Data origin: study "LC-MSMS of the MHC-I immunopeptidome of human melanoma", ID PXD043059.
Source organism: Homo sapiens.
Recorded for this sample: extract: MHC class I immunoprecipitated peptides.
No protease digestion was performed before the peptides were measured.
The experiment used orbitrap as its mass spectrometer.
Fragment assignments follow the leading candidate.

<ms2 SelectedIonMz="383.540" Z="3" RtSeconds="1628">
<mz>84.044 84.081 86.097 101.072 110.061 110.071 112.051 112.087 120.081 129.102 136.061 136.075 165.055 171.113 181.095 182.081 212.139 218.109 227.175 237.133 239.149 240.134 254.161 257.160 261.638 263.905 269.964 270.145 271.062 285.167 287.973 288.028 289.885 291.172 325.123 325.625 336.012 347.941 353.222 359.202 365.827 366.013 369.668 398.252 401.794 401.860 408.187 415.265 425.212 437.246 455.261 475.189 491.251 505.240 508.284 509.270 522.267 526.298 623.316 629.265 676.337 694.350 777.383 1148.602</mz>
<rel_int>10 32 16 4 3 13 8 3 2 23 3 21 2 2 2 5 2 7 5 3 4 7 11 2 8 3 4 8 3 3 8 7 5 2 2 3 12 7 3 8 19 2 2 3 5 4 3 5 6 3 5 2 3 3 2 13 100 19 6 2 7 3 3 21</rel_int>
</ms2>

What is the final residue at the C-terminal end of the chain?
Tyrosine, symbol Y.

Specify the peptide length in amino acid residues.
Its length is 10 residues.

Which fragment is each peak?
182.081 → y1
425.212 → y3
522.267 → y4
261.638 → y4++
623.316 → y5
694.350 → y6
257.160 → b2
455.261 → b4
526.298 → b5
408.187 → y3-NH3
505.240 → y4-NH3
676.337 → y6-H2O
777.383 → y7-H2O
239.149 → b2-H2O
240.134 → b2-NH3
437.246 → b4-H2O
508.284 → b5-H2O
509.270 → b5-NH3
1148.602 → p
254.161 → internal PR
270.145 → internal PTA
84.044 → imm Q-NH3
84.081 → imm K-NH3
101.072 → imm Q
112.087 → imm R-NH3
136.075 → imm Y

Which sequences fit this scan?
1. KQPTATPRSY [99%]

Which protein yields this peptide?
Dynamin-binding protein (DNMBP, Q6XZF7), residues 1457 to 1466.

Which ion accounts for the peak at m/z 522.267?
m/z 522.267 is y4: the last 4 residues (PRSY), charge 1+.

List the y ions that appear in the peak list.
y1, y3, y4, y5 and y6.

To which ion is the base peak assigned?
m/z 522.267, ion y4, the last 4 residues (PRSY), charge 1+.